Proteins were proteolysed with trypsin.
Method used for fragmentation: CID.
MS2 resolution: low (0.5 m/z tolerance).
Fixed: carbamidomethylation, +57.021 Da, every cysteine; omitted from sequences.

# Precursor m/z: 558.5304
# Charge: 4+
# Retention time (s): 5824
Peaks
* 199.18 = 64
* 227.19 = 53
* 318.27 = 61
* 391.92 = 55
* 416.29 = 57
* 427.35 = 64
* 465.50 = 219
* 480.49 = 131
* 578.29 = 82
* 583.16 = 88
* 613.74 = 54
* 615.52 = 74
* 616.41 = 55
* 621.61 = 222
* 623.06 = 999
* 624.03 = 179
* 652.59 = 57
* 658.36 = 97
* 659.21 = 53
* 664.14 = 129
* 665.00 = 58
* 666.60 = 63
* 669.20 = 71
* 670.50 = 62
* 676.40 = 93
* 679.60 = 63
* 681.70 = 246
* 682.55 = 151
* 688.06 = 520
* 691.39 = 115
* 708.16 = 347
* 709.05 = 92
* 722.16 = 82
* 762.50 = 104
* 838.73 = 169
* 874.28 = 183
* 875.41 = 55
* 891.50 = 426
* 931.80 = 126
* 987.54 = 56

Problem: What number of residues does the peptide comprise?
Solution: Residues: 22.

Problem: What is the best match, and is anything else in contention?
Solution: GIAQDAGGM(+15.99)GLMIAFTPHDGKK (fairly confident)

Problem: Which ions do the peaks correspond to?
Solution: 623.06 y(11)++ | 688.06 y(20)+++ | 708.16 y(13)++ | 621.61 y(18)+++ | 465.50 y(8)++ | 874.28 b(10) or y(17)++ | 838.73 y(16)++ | 664.14 y(19)+++ | 931.80 y(18)++ | 583.16 y(17)+++ | 679.60 y(12)++ | 987.54 b(11) | 391.92 y(7)++

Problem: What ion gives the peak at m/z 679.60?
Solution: The ion at m/z 679.60 is y(12)++, corresponding to the last 12 residues (LMIAFTPHDGKK), charge 2+.

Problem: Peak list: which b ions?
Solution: b11.

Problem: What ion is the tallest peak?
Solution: The peak at m/z 623.06 is the ion y(11)++, which here means the last 11 residues (MIAFTPHDGKK), charge 2+.

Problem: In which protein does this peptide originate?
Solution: Acetylornithine aminotransferase (AZI86_07345, A0A150WQS7, Bdellovibrio bacteriovorus), residues 382 to 403; it is shared, with other genes numbering 1.